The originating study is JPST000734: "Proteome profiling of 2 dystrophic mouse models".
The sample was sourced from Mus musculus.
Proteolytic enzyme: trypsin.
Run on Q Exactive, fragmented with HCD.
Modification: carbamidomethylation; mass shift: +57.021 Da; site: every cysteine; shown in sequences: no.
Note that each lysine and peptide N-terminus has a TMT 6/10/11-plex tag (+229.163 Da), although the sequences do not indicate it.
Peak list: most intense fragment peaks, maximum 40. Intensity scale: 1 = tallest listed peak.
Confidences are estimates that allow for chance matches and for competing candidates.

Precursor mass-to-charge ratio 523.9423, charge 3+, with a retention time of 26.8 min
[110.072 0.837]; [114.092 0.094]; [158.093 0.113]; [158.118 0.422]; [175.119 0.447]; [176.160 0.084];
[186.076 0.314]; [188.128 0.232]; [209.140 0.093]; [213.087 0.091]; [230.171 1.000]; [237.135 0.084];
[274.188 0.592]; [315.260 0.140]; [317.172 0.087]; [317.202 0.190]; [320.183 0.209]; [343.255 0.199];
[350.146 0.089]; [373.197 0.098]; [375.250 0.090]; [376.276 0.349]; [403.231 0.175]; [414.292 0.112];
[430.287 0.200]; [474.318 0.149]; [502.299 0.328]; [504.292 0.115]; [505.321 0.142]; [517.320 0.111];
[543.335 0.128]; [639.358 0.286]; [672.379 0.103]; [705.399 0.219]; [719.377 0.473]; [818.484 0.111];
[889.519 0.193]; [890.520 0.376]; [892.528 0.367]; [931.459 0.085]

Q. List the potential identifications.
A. SLSSDPDHVEVR
Confidence: secure
Competing matches: none found

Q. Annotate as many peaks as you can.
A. 110.072 is immonium H, 158.093 is y1-17, 175.119 is y1, 209.140 is int HV-28, 213.087 is int DP, 230.171 is whole tag, 237.135 is int HV, 274.188 is y2, 317.202 is b1, 320.183 is y5^2, 350.146 is int PDH, 403.231 is y3, 430.287 is b2, 502.299 is y4, 517.320 is b3, 639.358 is y5, 719.377 is b5, 931.459 is b7

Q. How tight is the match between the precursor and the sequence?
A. Since the calculated m/z is 523.9405, the error works out to +3.4 ppm.

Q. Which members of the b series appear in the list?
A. b1, b2, b3, b5 and b7.